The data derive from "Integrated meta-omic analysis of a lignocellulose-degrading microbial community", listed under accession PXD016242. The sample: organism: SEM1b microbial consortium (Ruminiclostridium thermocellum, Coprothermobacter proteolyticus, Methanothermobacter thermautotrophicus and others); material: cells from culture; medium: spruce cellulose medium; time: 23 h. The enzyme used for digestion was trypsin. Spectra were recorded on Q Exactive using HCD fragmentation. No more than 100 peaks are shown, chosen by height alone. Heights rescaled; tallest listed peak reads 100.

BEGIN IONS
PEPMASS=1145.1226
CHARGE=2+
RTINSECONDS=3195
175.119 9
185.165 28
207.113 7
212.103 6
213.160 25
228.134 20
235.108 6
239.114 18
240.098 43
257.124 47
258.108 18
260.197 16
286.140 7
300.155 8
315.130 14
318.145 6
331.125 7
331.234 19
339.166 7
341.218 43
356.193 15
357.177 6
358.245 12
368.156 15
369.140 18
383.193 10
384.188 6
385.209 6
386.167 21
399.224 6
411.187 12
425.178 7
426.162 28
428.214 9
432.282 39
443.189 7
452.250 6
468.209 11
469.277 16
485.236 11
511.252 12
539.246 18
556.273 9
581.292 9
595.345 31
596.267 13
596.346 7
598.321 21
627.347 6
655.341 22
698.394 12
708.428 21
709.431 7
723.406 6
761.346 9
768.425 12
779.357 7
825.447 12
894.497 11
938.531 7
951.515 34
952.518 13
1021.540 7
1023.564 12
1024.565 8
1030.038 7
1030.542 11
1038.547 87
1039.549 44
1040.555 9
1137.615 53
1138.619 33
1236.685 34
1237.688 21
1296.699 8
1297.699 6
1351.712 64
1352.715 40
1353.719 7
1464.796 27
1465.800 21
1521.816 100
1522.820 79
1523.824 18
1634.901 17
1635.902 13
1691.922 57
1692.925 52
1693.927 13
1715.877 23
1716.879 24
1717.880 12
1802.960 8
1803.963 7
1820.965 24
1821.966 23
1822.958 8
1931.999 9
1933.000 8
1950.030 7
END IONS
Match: IVQQEGLGLDVVSGGELYTAIK (0.99)
Formula: C102H169N25O34
Calculated monoisotopic mass: 2288.2264 Da
Mass error: +1.9 ppm
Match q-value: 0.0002
Protein: Diaminopimelate decarboxylase (lysA, A3DD89)
Protein positions: 77-98
Organism: Acetivibrio thermocellus
Observed mass: 2288.231 Da
Residues whose order the peaks leave open: I1-V2, G15-E16, I21-K22
Marked peaks: a2 (185.165), b2 (213.160), internal VQ (228.134), internal QE-18 (240.098), internal QQ (257.124), internal QE (258.108), y2 (260.197), internal GLD (286.140), internal EGL (300.155), internal QEG (315.130), internal SGGE (331.125), y3 (331.234), b3 (341.218), internal VQQ (356.193), internal EGLG (357.177), internal QQE-18 (368.156), internal GLDV (385.209), internal QQE (386.167), internal LGLD (399.224), internal QEGL (428.214), y4 (432.282), internal QQEG (443.189), b4-17 (452.250), b4 (469.277), internal VQQE (485.236), b5-17 (581.292), y5 (595.345), y5+i (596.346), b5 (598.321), a6 (627.347), b6 (655.341), y6 (708.428), y6+i (709.431), b7 (768.425), b8 (825.447), y8 (894.497), b9 (938.531), y9 (951.515), y9+i (952.518), y20-18^2 (1030.038), y20-18^2+i (1030.542), y10 (1038.547), y10+i (1039.549), y10+2i (1040.555), y11 (1137.615), y11+i (1138.619), y12 (1236.685), y12+i (1237.688), y13 (1351.712), y13+i (1352.715), y13+2i (1353.719), y14 (1464.796), y14+i (1465.800), y15 (1521.816), y15+i (1522.820), y15+2i (1523.824), y16 (1634.901), y16+i (1635.902), y17 (1691.922), y17+i (1692.925), y17+2i (1693.927), y18-18 (1802.960), y18-18+i (1803.963), y18 (1820.965), y18+i (1821.966), y18+2i (1822.958), y19-17 (1931.999), y19-17+i (1933.000)